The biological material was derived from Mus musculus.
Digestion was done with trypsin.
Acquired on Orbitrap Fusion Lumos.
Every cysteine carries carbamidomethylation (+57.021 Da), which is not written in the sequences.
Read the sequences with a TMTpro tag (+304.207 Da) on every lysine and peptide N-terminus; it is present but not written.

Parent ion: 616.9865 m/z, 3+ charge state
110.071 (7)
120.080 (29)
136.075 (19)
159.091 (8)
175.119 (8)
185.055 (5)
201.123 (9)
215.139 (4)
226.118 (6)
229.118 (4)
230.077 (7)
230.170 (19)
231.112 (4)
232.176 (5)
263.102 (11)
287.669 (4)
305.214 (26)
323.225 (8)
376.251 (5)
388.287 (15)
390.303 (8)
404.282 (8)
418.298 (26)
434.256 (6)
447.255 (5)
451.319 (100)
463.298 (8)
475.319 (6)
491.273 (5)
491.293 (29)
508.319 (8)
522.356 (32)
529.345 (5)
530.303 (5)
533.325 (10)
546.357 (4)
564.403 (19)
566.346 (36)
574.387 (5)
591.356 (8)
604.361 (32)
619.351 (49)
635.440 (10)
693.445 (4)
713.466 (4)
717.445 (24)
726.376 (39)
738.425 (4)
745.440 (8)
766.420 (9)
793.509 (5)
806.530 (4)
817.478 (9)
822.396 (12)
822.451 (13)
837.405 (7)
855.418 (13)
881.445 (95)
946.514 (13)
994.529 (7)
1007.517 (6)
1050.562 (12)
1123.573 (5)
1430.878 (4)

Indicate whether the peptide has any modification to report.
No reportable modification.

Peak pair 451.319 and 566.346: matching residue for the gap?
Observed 115.027, residue mass 115.027, matched to aspartate (D).

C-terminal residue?
K = lysine.

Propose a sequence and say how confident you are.
WQFDIECDK [secure]

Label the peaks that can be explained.
120.08	F immonium
159.09	W immonium
201.12	internal DI-CO
229.12	internal DI
263.10	internal FD
305.21	tag ion
451.32	y1
463.30	a1
491.29	b1
566.35	y2
591.36	a2
619.35	b2
726.38	y3
738.43	a3
766.42	b3
837.41	y4-H2O
855.42	y4
881.45	b4
994.53	b5
1123.57	b6

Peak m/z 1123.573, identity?
The ion b6 accounts for m/z 1123.573: the first 6 residues (WQFDIE), charge 1+.

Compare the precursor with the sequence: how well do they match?
Calculation gives m/z 616.9864, hence an error of +0.2 ppm.

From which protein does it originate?
Mitotic spindle assembly checkpoint protein MAD2A (Mad2l1, Q9Z1B5), residues 100 to 108.